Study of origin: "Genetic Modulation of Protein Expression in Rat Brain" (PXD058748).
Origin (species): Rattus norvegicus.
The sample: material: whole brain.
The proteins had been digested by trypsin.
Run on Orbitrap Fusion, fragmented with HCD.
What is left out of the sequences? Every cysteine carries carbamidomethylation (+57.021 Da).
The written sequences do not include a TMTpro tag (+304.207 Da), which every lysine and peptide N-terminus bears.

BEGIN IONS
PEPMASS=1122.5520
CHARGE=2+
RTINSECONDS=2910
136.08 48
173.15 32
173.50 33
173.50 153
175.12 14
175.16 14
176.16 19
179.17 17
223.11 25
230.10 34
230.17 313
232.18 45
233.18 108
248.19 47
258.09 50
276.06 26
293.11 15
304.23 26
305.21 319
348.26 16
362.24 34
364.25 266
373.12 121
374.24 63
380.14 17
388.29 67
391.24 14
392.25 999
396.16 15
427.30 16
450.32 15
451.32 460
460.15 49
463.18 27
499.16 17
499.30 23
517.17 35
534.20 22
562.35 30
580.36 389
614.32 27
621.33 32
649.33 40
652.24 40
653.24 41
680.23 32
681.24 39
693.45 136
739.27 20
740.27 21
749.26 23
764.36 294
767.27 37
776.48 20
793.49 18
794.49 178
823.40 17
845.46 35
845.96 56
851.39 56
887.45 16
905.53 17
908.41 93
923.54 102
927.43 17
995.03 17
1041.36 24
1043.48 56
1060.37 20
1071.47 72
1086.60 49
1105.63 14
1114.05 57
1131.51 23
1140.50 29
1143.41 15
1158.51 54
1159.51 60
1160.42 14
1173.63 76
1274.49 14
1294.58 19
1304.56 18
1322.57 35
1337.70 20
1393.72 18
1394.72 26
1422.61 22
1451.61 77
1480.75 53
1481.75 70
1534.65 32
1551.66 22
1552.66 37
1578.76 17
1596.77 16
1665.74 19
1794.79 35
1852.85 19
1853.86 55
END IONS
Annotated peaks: 451.32 -> y1; 580.36 -> y2; 693.45 -> y3; 794.49 -> y4; 923.54 -> y5; 1086.60 -> y6; 1173.63 -> y7; 1393.72 -> y9; 1480.75 -> y10; 1852.85 -> y13; 392.25 -> b1; 649.33 -> b3; 764.36 -> b4; 851.39 -> b5; 908.41 -> b6; 1071.47 -> b7; 1158.51 -> b8; 1551.66 -> b11; 562.35 -> y2-H2O; 776.48 -> y4-H2O; 905.53 -> y5-H2O; 1140.50 -> b8-H2O; 364.25 -> a1; 621.33 -> a3; 823.40 -> a5; 1043.48 -> a7; 230.10 -> internal-PC-CO; 258.09 -> internal-PC; 276.06 -> internal-CD; 293.11 -> internal-YE; 373.12 -> internal-PCD; 380.14 -> internal-SYE; 460.15 -> internal-PCDS; 517.17 -> internal-PCDSG; 680.23 -> internal-PCDSGY; 136.08 -> imm Y; 305.21 -> whole tag; 1159.51 -> b8 iso1; 1394.72 -> y9 iso1; 1481.75 -> y10 iso1; 1552.66 -> b11 iso1
Possible sequences:
1) SPCDSGYSYETIEK | near certain, 99%
Mods: only the fixed ones
Elemental formula: C85[13C]14H152N18[15N]4O34S
Intensity explained: 68%
Cleavages seen: 12 of 13
Protein's organism: Rattus norvegicus
Neutral mass: 2243.089 Da
Order not fixed by the main ion series: P2-C3